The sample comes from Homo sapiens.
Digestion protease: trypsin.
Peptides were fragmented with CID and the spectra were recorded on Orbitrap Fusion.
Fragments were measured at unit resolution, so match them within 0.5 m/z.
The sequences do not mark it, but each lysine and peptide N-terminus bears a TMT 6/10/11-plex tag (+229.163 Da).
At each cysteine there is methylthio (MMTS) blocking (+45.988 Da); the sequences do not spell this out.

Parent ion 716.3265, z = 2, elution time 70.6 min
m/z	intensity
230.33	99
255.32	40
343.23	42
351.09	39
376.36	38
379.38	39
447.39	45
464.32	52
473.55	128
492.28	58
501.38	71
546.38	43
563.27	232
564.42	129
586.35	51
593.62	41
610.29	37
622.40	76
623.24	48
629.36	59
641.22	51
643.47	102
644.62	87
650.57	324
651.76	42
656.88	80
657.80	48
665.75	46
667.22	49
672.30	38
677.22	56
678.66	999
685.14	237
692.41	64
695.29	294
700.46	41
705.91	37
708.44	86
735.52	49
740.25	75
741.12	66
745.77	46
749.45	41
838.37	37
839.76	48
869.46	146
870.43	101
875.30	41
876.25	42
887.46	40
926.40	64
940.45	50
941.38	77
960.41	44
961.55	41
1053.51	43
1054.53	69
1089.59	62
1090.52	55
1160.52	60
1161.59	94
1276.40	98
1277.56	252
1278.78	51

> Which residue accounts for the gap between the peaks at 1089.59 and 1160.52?
The interval measures 70.93 and matches alanine (A), residue mass 71.04.

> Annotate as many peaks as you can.
y3	343.23
y5	563.27
y6	692.41
y8	940.45
y9	1053.51
b2	492.28
b3	641.22
b4	740.25
b5	869.46
b6	926.40
b7	1089.59
b8	1160.52
y5-17	546.38
a1	351.09
a2	464.32
b5 13C	870.43
b7 13C	1090.52

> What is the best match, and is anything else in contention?
- CLCVEGYAPR, probability 99%